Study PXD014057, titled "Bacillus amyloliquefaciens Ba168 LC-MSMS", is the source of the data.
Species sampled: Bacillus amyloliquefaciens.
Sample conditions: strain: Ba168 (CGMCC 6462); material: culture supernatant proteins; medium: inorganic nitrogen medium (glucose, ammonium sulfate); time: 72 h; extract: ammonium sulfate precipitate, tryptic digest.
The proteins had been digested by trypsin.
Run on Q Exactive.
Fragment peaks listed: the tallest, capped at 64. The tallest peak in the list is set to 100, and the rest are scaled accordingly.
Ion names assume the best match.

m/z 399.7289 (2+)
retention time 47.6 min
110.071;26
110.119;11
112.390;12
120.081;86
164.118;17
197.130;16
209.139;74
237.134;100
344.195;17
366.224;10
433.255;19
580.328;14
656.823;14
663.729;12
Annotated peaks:
b(2) 237.134
b(4) 433.255
b(5) 580.328
a(2) 209.139
internal-VP 197.130
internal-PVF 344.195
H immonium 110.071
F immonium 120.081
Candidate sequences:
* HVPVFIS - very likely, 90%
Elemental formula: C39H59N9O9 | Calculated mass: 797.4436 Da | Mass error: -0.4 ppm | Share of listed intensity explained: 82% | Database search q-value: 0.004 | Protein match: Small ribosomal subunit protein uS19 (rpsS, V5ISF6) | Organism: Bacillus amyloliquefaciens | Precursor neutral mass: 797.443 Da | Order taken from the database: H1-V2, P3-V4, I6-S7